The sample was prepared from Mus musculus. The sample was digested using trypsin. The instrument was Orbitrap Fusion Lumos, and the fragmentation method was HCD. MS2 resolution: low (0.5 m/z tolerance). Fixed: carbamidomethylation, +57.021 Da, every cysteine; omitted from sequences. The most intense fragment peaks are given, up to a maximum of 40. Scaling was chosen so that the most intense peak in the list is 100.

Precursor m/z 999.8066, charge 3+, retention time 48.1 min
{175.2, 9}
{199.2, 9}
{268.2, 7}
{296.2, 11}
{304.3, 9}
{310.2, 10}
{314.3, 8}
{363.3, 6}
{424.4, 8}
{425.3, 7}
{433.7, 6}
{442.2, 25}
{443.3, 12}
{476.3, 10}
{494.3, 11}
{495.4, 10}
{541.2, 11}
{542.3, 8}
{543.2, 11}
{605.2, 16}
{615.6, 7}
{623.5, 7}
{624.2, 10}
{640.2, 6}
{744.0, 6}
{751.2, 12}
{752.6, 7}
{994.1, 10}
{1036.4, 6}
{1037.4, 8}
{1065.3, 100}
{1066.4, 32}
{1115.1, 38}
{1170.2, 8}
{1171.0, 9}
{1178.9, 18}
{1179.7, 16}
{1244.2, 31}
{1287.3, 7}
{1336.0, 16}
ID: EPTPSEQ(+0.98)VGPEGSGSAAGESRPILTEEER, 25%; alternatively EPTPSEQVGPEGSGSAAGESRPILTEEER at M+1, 10%
Observed mass: 2996.398 Da
Ions assigned for the leading candidate:
1065.3 y21 2+
1178.9 y23 2+
605.2 b12 2+
1336.0 y26 2+
310.2 b3-H2O
994.1 p-H2O 3+
175.2 y1
304.3 y2
199.2 a2
1170.2 y23-H2O 2+
615.6 y10 2+
1287.3 y25 2+
744.0 y13 2+
1036.4 y20 2+